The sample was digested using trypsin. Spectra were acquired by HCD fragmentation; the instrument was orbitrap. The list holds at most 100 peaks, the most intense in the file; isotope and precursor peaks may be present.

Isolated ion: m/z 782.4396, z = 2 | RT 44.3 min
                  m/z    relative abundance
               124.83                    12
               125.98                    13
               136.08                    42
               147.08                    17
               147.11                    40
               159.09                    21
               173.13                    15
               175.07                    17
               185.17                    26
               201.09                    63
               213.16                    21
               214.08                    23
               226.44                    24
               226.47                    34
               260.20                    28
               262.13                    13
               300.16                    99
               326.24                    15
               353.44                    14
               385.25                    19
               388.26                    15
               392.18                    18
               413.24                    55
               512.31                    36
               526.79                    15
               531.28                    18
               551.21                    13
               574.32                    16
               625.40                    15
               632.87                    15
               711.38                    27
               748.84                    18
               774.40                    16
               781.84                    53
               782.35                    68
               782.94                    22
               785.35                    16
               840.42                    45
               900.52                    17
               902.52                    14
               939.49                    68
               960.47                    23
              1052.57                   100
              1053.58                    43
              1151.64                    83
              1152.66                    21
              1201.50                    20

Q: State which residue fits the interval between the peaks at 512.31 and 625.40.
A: The gap equals 113.09 and corresponds to leucine or isoleucine (L/I), which has a residue mass of 113.08.

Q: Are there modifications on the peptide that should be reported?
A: No, none.

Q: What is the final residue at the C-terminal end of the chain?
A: K = lysine.

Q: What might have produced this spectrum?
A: AEVLVLVEHADGALK
Match confidence: confident, 99%

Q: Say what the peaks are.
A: 147.11 = y1 +K, 260.20 = y2 +L, 388.26 = y4 +GA, 574.32 = y6 +AD, 711.38 = y7 +H, 840.42 = y8 +E, 939.49 = y9 +V, 1052.57 = y10 +L, 526.79 = y10^2, 1151.64 = y11 +V, 632.87 = y12^2 +L, 201.09 = b2 +AE, 300.16 = b3 +V, 413.24 = b4 +L, 512.31 = b5 +V, 625.40 = b6 +L, 385.25 = a4, 185.17 = int VL-CO, 213.16 = int VL, 326.24 = int LVL, 1053.58 = y10 13C